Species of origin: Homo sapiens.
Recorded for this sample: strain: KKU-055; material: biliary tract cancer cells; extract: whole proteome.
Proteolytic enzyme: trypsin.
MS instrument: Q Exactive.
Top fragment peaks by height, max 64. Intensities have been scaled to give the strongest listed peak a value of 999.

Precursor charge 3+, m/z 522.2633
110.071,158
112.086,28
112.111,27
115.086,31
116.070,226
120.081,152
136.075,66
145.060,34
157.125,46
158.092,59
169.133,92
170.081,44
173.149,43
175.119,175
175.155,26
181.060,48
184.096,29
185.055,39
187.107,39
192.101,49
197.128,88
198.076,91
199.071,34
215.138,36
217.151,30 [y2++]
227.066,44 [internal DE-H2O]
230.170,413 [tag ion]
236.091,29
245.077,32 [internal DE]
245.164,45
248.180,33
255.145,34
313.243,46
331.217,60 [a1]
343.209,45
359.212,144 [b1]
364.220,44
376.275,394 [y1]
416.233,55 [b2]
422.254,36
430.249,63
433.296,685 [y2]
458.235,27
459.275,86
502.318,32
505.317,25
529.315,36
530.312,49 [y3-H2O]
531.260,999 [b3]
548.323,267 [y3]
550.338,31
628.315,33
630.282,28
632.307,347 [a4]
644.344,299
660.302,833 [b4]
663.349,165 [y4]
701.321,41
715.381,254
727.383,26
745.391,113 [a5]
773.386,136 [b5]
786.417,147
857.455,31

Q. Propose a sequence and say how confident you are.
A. (+229.16)-EGDELEDN(+0.98)GK(+229.16)
Estimated probability: 99%

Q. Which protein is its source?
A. AP-3 complex subunit beta-1 (AP3B1, O00203), residues 262 to 271.

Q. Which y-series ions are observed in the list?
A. y1, y2, y3 and y4.

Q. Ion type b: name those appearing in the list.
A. b1, b2, b3, b4 and b5.